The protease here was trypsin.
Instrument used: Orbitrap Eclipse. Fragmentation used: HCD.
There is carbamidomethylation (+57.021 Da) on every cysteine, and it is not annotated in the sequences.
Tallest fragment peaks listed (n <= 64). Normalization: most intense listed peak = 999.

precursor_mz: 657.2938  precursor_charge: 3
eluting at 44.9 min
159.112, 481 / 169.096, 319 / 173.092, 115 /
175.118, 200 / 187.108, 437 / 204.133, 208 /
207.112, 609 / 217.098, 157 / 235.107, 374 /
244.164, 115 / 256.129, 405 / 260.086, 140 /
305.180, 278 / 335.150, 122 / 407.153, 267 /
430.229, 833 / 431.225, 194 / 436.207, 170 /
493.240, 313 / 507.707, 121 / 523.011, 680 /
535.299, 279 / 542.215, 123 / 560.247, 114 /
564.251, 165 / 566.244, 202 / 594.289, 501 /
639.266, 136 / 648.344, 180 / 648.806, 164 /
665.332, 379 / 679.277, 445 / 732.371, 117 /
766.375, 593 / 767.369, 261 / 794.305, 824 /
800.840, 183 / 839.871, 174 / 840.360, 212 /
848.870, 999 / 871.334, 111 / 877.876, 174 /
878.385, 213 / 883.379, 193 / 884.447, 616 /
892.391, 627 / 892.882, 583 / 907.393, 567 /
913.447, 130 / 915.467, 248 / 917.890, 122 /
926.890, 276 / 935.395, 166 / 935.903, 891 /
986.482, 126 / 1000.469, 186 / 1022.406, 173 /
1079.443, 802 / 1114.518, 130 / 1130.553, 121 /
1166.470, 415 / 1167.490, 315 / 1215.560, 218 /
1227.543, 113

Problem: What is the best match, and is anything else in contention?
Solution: VSSPCSHTNSFTATGMTGK [0.99]

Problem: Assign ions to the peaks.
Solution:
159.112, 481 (a2) / 169.096, 319 (b2-18) / 173.092, 115 (unknown) /
175.118, 200 (unknown) / 187.108, 437 (b2) / 204.133, 208 (y2) /
207.112, 609 (unknown) / 217.098, 157 (unknown) / 235.107, 374 (unknown) /
244.164, 115 (unknown) / 256.129, 405 (b3-18) / 260.086, 140 (unknown) /
305.180, 278 (y3) / 335.150, 122 (unknown) / 407.153, 267 (unknown) /
430.229, 833 (unknown) / 431.225, 194 (unknown) / 436.207, 170 (unknown) /
493.240, 313 (y5) / 507.707, 121 (unknown) / 523.011, 680 (unknown) /
535.299, 279 (unknown) / 542.215, 123 (unknown) / 560.247, 114 (unknown) /
564.251, 165 (unknown) / 566.244, 202 (unknown) / 594.289, 501 (y6) /
639.266, 136 (unknown) / 648.344, 180 (unknown) / 648.806, 164 (unknown) /
665.332, 379 (y7) / 679.277, 445 (unknown) / 732.371, 117 (unknown) /
766.375, 593 (y8) / 767.369, 261 (unknown) / 794.305, 824 (unknown) /
800.840, 183 (unknown) / 839.871, 174 (y16-18^2+) / 840.360, 212 (y16-17^2+) /
848.870, 999 (y16^2+) / 871.334, 111 (unknown) / 877.876, 174 (unknown) /
878.385, 213 (unknown) / 883.379, 193 (y17-18^2+) / 884.447, 616 (unknown) /
892.391, 627 (y17^2+) / 892.882, 583 (unknown) / 907.393, 567 (unknown) /
913.447, 130 (y9) / 915.467, 248 (unknown) / 917.890, 122 (unknown) /
926.890, 276 (y18-18^2+) / 935.395, 166 (unknown) / 935.903, 891 (y18^2+) /
986.482, 126 (unknown) / 1000.469, 186 (y10) / 1022.406, 173 (unknown) /
1079.443, 802 (unknown) / 1114.518, 130 (y11) / 1130.553, 121 (unknown) /
1166.470, 415 (unknown) / 1167.490, 315 (unknown) / 1215.560, 218 (y12) /
1227.543, 113 (unknown)
Looks chimeric with: FSGDLDDQTCR (2+), giving y1 175.118, b2 235.107, y2 335.150, b4 407.153, y4 564.251, y5 679.277, y6 794.305, y7 907.393, y9 1079.443, y10 1166.470